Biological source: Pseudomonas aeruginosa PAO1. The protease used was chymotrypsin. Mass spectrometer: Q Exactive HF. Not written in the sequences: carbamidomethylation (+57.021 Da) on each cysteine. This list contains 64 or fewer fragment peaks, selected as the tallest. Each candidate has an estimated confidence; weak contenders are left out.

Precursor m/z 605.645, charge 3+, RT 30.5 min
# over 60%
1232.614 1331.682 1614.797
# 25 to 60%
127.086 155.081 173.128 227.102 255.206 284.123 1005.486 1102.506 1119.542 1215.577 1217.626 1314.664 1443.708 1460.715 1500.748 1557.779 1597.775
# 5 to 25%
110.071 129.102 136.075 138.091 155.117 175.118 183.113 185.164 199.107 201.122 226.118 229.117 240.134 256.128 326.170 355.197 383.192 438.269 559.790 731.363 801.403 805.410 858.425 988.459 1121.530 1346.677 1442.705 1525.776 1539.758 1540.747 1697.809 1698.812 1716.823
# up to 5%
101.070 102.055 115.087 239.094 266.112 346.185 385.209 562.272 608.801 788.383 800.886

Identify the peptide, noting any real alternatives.
VTGPEVINAESRAAMRN (confidence 0.99)

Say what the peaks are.
Imm-E (102.055); int GP-CO (127.086); int GP (155.081); a2 (173.128); b2-H2O (183.113); int PE-CO (199.107); b2 (201.122); int PE (227.102); int EV (229.117); b3-H2O (240.134); int TGP (256.128); int GPE-H2O (266.112); int GPE (284.123); int PEV (326.170); b4 (355.197); int GPEV (383.192); y5 (562.272); y7-NH3 (788.383); y7 (805.410); y16++ (858.425); y9-NH3 (988.459); y9 (1005.486); y10-NH3 (1102.506); y11-NH3 (1215.577); y11 (1232.614); y12-NH3 (1314.664); y12 (1331.682); y13-H2O (1442.705); y13-NH3 (1443.708); y13 (1460.715); y14-H2O (1539.758); y14-NH3 (1540.747); y14 (1557.779); y15-NH3 (1597.775); y15 (1614.797); y16-NH3 (1698.812)